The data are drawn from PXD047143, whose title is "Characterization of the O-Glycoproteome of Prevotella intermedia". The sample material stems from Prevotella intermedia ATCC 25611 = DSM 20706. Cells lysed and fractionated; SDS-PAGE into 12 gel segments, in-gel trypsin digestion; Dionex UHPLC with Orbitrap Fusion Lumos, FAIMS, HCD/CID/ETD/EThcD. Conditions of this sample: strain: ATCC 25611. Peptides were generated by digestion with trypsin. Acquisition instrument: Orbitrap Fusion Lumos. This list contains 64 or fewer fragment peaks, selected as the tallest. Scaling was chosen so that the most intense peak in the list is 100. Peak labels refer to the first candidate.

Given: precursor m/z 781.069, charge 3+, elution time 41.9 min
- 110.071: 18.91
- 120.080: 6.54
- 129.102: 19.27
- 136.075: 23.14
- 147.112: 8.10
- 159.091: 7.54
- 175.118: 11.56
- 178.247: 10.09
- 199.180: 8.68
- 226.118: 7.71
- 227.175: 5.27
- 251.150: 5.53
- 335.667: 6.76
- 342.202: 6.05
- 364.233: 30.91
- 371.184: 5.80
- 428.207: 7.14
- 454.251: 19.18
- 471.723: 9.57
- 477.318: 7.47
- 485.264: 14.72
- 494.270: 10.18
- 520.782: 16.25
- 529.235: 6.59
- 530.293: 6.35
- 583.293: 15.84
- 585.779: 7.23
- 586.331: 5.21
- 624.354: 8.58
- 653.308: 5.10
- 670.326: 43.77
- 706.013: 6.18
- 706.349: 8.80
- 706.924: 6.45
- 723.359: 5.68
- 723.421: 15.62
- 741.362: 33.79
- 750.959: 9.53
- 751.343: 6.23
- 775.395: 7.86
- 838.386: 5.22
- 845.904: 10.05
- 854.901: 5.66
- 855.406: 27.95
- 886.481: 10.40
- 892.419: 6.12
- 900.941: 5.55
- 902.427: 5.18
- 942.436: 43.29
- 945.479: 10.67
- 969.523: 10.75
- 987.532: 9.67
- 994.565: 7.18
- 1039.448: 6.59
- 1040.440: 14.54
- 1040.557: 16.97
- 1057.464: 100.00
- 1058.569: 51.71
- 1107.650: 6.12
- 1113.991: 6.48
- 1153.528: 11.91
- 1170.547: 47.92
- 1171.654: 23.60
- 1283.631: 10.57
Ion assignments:
mz,ion
175.118,y1 +R
454.251,y4 +HAA
583.293,y5 +E
670.326,y6 +S
335.667,y6²⁺
741.362,y7 +A
371.184,y7²⁺
855.406,y8 +N
428.207,y8²⁺
942.436,y9 +S
471.723,y9²⁺
1057.464,y10 +D
529.235,y10²⁺
1170.547,y11 +L
585.779,y11²⁺
1283.631,y12 +L
227.175,b2 +LL
364.233,b3 +H
477.318,b4 +L
624.354,b5 +M(+15.99)
723.421,b6 +V
886.481,b7 +Y
987.532,b8 +T
494.270,b8²⁺
1058.569,b9 +A
1171.654,b10 +L
586.331,b10²⁺
723.359,y7-H2O
838.386,y8-NH3
1039.448,y10-H2O
1040.440,y10-NH3
1153.528,y11-NH3
969.523,b8-H2O
485.264,b8-H2O²⁺
994.565,b9-CH4SO
1040.557,b9-H2O
520.782,b9-H2O²⁺
1107.650,b10-CH4SO
199.180,a2
775.395,p-NH3³⁺
251.150,LH internal
342.202,LLD internal
110.071,H immonium
136.075,Y immonium
Sequences that fit:
1. LLHLM(+15.99)VYTALLDSNASEHAAR - secure
Share of listed intensity explained: 83%
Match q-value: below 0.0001
Observed mass: 2340.185 Da
Order taken from the database: H18-A20